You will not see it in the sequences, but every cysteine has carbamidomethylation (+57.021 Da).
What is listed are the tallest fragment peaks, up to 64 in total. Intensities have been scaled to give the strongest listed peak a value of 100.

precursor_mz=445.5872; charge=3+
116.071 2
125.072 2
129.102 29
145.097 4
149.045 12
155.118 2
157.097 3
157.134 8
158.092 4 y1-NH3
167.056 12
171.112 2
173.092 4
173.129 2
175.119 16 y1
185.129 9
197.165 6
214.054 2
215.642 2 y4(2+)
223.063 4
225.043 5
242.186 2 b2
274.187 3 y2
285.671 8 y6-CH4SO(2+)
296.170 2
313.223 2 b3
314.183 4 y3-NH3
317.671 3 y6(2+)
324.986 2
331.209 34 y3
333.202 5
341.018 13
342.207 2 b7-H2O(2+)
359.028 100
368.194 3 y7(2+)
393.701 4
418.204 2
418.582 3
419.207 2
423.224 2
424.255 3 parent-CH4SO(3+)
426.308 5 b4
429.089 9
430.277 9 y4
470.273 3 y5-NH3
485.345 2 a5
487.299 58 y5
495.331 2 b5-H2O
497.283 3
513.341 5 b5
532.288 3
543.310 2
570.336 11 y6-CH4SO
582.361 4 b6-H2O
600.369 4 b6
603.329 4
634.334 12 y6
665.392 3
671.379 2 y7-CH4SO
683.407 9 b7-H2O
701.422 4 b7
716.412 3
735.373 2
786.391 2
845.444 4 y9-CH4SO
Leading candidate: KIALSSTM[Oxidation]GVGVR [confident]
Modifications: oxidation on M8 | Formula: C56H103N17O18S | Calculated mass: 1333.7388 Da | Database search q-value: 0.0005 | Protein's organism: Burkholderia thailandensis | Order taken from the database: K1-I2

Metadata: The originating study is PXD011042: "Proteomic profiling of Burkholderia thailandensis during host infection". The study covers Homo sapiens and Burkholderia thailandensis. Protein digestion was performed with trypsin. Instrument used: Q Exactive.